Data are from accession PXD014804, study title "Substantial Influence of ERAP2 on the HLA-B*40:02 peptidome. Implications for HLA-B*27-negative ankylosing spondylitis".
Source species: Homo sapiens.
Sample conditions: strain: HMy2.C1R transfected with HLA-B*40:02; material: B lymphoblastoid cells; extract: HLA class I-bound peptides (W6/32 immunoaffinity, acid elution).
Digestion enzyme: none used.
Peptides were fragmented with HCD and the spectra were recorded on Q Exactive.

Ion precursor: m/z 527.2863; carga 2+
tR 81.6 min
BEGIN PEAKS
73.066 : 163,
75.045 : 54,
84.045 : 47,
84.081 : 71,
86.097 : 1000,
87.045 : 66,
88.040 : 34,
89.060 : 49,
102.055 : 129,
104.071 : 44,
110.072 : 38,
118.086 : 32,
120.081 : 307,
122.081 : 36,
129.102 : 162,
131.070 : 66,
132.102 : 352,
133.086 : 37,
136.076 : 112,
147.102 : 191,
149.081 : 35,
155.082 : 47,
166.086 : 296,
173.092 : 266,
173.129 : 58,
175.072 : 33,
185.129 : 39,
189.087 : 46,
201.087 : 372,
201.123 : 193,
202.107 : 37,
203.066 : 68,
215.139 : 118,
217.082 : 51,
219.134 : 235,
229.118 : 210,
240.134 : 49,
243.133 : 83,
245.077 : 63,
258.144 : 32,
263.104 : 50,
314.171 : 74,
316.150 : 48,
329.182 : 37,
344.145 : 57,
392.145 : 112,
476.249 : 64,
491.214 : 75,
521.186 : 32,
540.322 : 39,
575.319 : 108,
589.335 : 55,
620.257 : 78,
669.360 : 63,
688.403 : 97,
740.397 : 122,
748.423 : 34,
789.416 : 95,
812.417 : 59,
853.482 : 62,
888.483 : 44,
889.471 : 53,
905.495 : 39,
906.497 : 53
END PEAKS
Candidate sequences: {"AEIAEKFVF": "almost certain"}
Precursor mass error: +3.6 ppm
Matched intensity: 45%
Source protein: Cytoplasmic dynein 2 light intermediate chain 1 (DYNC2LI1, Q8TCX1)
Organism: Homo sapiens
Order not fixed by the main ion series: A1-E2, K6-F7
Interpreted peaks:
84.045	E-H2O immonium
84.081	K-NH3 immonium
86.097	L/I immonium
102.055	E immonium
120.081	F immonium
166.086	y1
173.092	a2
201.087	b2
314.171	b3
329.182	internal-AEK
476.249	internal-AEKF
540.322	y4
669.360	y5
740.397	y6
789.416	b7
853.482	y7
888.483	b8